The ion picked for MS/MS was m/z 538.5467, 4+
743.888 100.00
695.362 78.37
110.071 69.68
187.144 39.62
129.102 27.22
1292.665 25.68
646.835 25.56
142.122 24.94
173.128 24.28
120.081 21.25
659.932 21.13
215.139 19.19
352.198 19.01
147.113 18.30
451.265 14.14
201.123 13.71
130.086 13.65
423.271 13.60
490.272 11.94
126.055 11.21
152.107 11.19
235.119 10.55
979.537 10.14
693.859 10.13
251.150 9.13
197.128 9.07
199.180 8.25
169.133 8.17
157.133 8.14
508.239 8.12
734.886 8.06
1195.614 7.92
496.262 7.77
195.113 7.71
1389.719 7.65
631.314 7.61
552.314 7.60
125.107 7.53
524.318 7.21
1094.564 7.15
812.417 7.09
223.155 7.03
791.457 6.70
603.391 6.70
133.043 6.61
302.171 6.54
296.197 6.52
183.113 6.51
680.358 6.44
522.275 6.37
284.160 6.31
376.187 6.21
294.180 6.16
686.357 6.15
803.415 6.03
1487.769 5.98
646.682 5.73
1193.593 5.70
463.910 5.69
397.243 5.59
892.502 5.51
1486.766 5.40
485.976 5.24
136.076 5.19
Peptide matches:
  LTVTLHPPPTDSTLRPMFK (confidence 99%)
Elemental formula: C98H159N25O27S
Precursor error: +0.9 ppm
Protein: Titin (TTN, Q8WZ42)
Residues: 32707-32725
Order taken from the database: L1-T2, V3-L5, L14-R15, P16-M17
Ion assignments: 110.07 [immonium H] | 120.08 [immonium F] | 129.10 [y1-H2O] | 130.09 [y1-NH3] | 147.11 [y1] | 173.13 [int(TV-CO)] | 183.11 [int(TV-H2O)] | 187.14 [a2] | 195.11 [int(PP)] | 197.13 [b2-H2O] | 201.12 [int(TV)] | 215.14 [b2] | 223.16 [int(LH-CO)] | 235.12 [int(HP)] | 251.15 [int(LH)] | 284.16 [int(TVT-H2O)] | 294.18 [y2] | 296.20 [b3-H2O] | 302.17 [int(TVT)] | 352.20 [int(TLH)] | 397.24 [b4-H2O] | 451.27 [int(VTLH)] | 463.91 [y12³⁺] | 490.27 [y8²⁺] | 496.26 [y13³⁺] | 508.24 [int(PPPTD)] | 522.28 [y4] | 646.84 [y11²⁺] | 686.36 [y12-H2O²⁺] | 695.36 [y12²⁺] | 734.89 [y13-H2O²⁺] | 743.89 [y13²⁺] | 791.46 [y6] | 803.42 [y14-H2O²⁺] | 812.42 [y14²⁺] | 892.50 [y7] | 979.54 [y8] | 1094.56 [y9] | 1195.61 [y10] | 1292.67 [y11] | 1389.72 [y12] | 1486.77 [y13] | 1487.77 [y13 13C]

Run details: The sample under study is from Homo sapiens. Sample conditions: material: right atrium biopsy; clinical group: mitral valve regurgitation; fraction: 6. Peptides were produced with trypsin as the protease. Spectra were acquired by HCD fragmentation; the instrument was Q Exactive.